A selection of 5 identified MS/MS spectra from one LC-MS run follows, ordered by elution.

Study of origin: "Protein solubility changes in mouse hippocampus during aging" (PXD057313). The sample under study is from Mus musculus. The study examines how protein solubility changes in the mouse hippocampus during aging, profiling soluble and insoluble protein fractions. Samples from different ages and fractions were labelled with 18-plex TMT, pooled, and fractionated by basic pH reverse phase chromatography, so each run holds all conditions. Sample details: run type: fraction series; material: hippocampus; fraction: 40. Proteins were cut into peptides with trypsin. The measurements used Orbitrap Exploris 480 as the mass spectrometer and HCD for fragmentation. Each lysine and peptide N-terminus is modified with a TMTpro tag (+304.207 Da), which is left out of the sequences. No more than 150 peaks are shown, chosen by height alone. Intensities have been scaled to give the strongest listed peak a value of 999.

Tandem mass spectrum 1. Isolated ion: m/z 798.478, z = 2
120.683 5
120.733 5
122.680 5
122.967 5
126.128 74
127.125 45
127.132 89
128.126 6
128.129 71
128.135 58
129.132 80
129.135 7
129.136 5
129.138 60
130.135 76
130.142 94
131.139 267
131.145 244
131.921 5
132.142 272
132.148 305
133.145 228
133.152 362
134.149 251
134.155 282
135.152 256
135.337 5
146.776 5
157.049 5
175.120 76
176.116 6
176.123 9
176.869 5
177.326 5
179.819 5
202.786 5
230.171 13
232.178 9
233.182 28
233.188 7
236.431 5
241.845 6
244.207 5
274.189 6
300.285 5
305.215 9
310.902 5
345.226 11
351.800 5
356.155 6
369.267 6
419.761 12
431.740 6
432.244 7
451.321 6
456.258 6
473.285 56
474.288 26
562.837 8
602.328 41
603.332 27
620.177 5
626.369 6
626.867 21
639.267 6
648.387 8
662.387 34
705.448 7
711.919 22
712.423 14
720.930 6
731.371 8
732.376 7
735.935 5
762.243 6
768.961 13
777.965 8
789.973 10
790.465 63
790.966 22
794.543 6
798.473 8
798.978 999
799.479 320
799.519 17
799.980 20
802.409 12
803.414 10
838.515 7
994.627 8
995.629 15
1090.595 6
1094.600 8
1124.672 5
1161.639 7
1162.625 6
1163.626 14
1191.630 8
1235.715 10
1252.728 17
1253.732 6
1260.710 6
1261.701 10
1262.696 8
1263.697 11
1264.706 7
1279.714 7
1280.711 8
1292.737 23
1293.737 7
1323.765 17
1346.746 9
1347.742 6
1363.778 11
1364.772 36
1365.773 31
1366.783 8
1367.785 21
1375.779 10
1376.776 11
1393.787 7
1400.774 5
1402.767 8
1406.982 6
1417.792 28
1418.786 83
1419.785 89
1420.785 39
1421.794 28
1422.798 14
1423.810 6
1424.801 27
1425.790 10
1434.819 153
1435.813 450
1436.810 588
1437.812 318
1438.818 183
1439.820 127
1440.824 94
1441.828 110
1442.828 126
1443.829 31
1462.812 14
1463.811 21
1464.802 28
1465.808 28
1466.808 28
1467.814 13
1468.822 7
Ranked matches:
1) GKAEEQAVR (high)
Bond coverage: 7 of 8; Taxon: Mus musculus; Observed mass: 1594.941 Da
Fragment assignments:
ion	m/z
y1	175.120
y2	274.189
y3	345.226
y4	473.285
y5	602.328
y6	731.371
y7	802.409
b2	794.543
b4	994.627
b6(2+)	626.369
y4-NH3	456.258
prec(2+)	798.473
intact tag	305.215
reporter ion	126.128
reporter ion	127.125
reporter ion	127.132
reporter ion	128.126
reporter ion	128.129
reporter ion	128.135
reporter ion	129.132
reporter ion	129.135
reporter ion	129.136
reporter ion	129.138
reporter ion	130.135
reporter ion	130.142
reporter ion	131.139
reporter ion	131.145
reporter ion	132.142
reporter ion	132.148
reporter ion	133.145
reporter ion	133.152
reporter ion	134.149
reporter ion	134.155
reporter ion	135.152
y1 iso1	176.123
y4 iso1	474.288
y5 iso1	603.332
y6 iso1	732.376
y7 iso1	803.414

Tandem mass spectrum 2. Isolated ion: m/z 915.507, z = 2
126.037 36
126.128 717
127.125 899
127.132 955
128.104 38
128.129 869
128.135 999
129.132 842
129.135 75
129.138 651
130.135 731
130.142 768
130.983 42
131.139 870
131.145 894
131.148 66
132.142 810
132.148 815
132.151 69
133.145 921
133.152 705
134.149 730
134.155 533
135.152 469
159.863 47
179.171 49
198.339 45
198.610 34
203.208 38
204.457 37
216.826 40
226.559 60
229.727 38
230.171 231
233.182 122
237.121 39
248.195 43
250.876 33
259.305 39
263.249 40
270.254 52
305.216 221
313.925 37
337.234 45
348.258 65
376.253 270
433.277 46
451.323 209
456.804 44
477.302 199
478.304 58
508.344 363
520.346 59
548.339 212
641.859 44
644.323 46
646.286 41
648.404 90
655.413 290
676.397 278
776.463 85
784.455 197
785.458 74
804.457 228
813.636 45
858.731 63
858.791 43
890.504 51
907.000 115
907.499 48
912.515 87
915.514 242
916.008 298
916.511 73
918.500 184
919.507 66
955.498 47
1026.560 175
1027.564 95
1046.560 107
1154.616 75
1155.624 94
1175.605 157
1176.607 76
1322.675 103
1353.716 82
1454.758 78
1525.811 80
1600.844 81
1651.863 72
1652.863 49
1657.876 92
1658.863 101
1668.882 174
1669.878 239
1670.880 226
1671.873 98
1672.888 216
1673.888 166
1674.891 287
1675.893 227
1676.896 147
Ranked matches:
1) ATAQQNQEFGK (very high)
Bond coverage: 10 of 10; Taxon: Mus musculus; Observed mass: 1828.999 Da
Fragment assignments:
ion	m/z
y1	451.323
y2	508.344
y3	655.413
y4	784.455
y5	912.515
y6	1026.560
y7	1154.616
y9	1353.716
y10	1454.758
b1	376.253
b2	477.302
b3	548.339
b4	676.397
b5	804.457
b6	918.500
b7	1046.560
b8	1175.605
b9	1322.675
a1	348.258
a3	520.346
a4	648.404
a5	776.463
a6	890.504
prec-NH3(2+)	907.000
prec(2+)	915.514
intact tag	305.216
reporter ion	126.128
reporter ion	127.125
reporter ion	127.132
reporter ion	128.129
reporter ion	128.135
reporter ion	129.132
reporter ion	129.135
reporter ion	129.138
reporter ion	130.135
reporter ion	130.142
reporter ion	131.139
reporter ion	131.145
reporter ion	131.148
reporter ion	132.142
reporter ion	132.148
reporter ion	132.151
reporter ion	133.145
reporter ion	133.152
reporter ion	134.149
reporter ion	134.155
reporter ion	135.152
b2 iso1	478.304
y4 iso1	785.458
prec-NH3(2+) iso1	907.499
prec(2+) iso1	916.008
prec(2+) iso2	916.511
b6 iso1	919.507
y6 iso1	1027.564
y7 iso1	1155.624
b8 iso1	1176.607

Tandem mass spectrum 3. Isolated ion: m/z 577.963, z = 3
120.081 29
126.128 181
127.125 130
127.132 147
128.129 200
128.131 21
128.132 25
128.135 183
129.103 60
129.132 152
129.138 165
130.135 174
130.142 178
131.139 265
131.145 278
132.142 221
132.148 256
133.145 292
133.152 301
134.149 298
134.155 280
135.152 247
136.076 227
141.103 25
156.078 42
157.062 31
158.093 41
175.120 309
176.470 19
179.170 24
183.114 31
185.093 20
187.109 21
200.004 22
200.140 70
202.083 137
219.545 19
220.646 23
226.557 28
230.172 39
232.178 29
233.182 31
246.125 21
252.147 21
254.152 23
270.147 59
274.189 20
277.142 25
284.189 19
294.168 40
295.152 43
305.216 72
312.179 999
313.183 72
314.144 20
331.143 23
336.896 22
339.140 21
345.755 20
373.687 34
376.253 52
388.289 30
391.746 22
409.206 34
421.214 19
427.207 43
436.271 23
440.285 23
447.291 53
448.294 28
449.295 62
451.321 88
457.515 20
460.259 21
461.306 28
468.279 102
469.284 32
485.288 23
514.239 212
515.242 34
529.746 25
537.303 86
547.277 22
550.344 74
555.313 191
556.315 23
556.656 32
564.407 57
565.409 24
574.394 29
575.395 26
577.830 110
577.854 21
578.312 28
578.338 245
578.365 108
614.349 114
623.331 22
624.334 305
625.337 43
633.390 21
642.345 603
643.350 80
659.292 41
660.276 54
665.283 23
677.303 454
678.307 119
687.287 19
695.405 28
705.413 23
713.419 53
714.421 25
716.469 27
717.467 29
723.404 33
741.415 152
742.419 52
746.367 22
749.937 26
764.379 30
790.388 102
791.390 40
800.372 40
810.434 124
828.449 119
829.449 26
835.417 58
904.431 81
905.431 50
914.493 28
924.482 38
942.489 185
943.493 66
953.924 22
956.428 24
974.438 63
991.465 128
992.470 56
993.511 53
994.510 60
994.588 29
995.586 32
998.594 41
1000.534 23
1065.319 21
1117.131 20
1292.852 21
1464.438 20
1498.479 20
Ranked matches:
1) YSSVSNIYSDHR (very high)
Bond coverage: 11 of 11; Taxon: Mus musculus; Observed mass: 1730.867 Da
Fragment assignments:
ion	m/z
y1	175.120
y2	312.179
y3	427.207
y4	514.239
y5	677.303
y6	790.388
y7	904.431
y8	991.465
b1	468.279
b2	555.313
b3	642.345
b4	741.415
b5	828.449
b6	942.489
y1-NH3	158.093
y2-H2O	294.168
y2-NH3	295.152
y5-H2O	659.292
y5-NH3	660.276
y8-NH3	974.438
b2-H2O	537.303
b3-H2O	624.334
b4-H2O	723.404
b5-H2O	810.434
b6-H2O	924.482
a1	440.285
a3	614.349
a4	713.419
a6	914.493
internal SV	187.109
internal SN	202.083
imm(Y)	136.076
intact tag	305.216
reporter ion	126.128
reporter ion	127.125
reporter ion	127.132
reporter ion	128.129
reporter ion	128.131
reporter ion	128.132
reporter ion	128.135
reporter ion	129.132
reporter ion	129.138
reporter ion	130.135
reporter ion	130.142
reporter ion	131.139
reporter ion	131.145
reporter ion	132.142
reporter ion	132.148
reporter ion	133.145
reporter ion	133.152
reporter ion	134.149
reporter ion	134.155
reporter ion	135.152
y2 iso1	313.183
b1 iso1	469.284
y4 iso1	515.242
b2 iso1	556.315
b3-H2O iso1	625.337
b3 iso1	643.350
y5 iso1	678.307
a4 iso1	714.421
b4 iso1	742.419
y6 iso1	791.390
b5 iso1	829.449
y7 iso1	905.431
b6 iso1	943.493
y8 iso1	992.470

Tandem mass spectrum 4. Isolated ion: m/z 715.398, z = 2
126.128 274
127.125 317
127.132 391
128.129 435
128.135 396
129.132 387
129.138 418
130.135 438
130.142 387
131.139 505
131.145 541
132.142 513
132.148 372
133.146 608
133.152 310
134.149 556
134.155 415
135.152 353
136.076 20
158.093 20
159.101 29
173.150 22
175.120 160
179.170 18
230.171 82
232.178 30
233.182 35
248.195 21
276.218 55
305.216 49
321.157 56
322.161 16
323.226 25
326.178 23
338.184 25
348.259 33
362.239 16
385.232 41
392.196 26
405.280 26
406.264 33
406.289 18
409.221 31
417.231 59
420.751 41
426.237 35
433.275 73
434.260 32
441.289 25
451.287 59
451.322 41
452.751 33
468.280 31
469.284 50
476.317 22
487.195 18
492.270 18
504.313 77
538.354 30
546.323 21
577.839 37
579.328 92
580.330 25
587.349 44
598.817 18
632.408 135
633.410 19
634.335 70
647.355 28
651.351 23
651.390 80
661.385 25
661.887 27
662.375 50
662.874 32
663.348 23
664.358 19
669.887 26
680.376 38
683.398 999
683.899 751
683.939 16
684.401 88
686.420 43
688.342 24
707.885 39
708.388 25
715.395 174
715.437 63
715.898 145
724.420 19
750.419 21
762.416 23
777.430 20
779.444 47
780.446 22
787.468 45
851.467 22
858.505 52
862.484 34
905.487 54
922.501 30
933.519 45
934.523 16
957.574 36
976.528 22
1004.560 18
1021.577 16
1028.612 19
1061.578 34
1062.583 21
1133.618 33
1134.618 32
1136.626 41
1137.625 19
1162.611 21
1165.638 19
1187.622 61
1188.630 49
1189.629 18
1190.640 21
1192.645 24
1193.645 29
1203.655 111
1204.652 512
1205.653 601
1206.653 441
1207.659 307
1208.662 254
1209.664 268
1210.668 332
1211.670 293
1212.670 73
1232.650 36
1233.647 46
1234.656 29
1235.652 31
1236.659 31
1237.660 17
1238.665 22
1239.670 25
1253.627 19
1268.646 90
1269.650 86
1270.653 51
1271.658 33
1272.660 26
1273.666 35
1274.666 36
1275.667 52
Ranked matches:
1) GAAM[Oxidation]VTAVAYR (high)
Bond coverage: 10 of 10; Observed mass: 1428.781 Da
Fragment assignments:
ion	m/z
y1	175.120
y2	338.184
y3	409.221
y5	579.328
y6	680.376
y7	779.444
b1	362.239
b2	433.275
b3	504.313
b4	651.351
b5	750.419
b6	851.467
b7	922.501
b8	1021.577
y1-NH3	158.093
y2-NH3	321.157
y3-NH3	392.196
y6-NH3	663.348
y7-NH3	762.416
y8-CH4SO	862.484
y9-CH4SO	933.519
y10-CH4SO	1004.560
b4-CH4SO	587.349
b5-CH4SO	686.420
b6-CH4SO	787.468
b7-CH4SO	858.505
b8-CH4SO	957.574
b9-CH4SO	1028.612
a2	405.280
a3	476.317
prec-CH4SO(2+)	683.398
prec(2+)	715.395
imm(Y)	136.076
intact tag	305.216
reporter ion	126.128
reporter ion	127.125
reporter ion	127.132
reporter ion	128.129
reporter ion	128.135
reporter ion	129.132
reporter ion	129.138
reporter ion	130.135
reporter ion	130.142
reporter ion	131.139
reporter ion	131.145
reporter ion	132.142
reporter ion	132.148
reporter ion	133.146
reporter ion	133.152
reporter ion	134.149
reporter ion	134.155
reporter ion	135.152
y2-NH3 iso1	322.161
y5 iso1	580.330
prec-CH4SO(2+) iso1	683.899
prec-CH4SO(2+) iso2	684.401
prec(2+) iso1	715.898
y7 iso1	780.446
y9-CH4SO iso1	934.523

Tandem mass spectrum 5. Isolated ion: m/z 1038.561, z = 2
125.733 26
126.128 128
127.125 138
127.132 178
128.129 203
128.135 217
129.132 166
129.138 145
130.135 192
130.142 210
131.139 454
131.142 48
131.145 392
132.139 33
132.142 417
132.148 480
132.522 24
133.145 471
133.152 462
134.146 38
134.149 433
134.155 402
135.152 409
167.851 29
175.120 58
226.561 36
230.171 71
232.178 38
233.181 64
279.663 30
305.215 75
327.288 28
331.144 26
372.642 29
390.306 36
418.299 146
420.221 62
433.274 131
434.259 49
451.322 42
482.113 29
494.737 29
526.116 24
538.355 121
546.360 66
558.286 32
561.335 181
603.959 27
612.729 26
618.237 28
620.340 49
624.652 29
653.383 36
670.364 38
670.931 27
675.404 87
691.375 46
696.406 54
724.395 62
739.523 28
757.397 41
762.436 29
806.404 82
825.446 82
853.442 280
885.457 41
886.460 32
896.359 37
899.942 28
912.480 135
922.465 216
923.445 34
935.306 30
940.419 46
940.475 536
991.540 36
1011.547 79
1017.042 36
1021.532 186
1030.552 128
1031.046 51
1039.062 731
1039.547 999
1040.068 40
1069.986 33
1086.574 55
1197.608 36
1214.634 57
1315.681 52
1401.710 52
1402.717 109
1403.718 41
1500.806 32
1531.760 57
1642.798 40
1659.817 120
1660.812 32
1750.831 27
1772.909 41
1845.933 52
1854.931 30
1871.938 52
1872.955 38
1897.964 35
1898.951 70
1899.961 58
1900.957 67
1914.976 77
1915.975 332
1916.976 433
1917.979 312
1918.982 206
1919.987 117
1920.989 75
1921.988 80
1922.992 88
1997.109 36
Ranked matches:
1) LQESTQTVQSLHGSTR (high)
Bond coverage: 10 of 15; Taxon: Mus musculus; Observed mass: 2075.107 Da
Fragment assignments:
ion	m/z
y1	175.120
y4	420.221
y6	670.364
y7	757.397
y8	885.457
y13	1401.710
b1	418.299
b2	546.360
b3	675.404
b4	762.436
b6	991.540
a1	390.306
intact tag	305.215
reporter ion	126.128
reporter ion	127.125
reporter ion	127.132
reporter ion	128.129
reporter ion	128.135
reporter ion	129.132
reporter ion	129.138
reporter ion	130.135
reporter ion	130.142
reporter ion	131.139
reporter ion	131.142
reporter ion	131.145
reporter ion	132.139
reporter ion	132.142
reporter ion	132.148
reporter ion	133.145
reporter ion	133.152
reporter ion	134.146
reporter ion	134.149
reporter ion	134.155
reporter ion	135.152
y8 iso1	886.460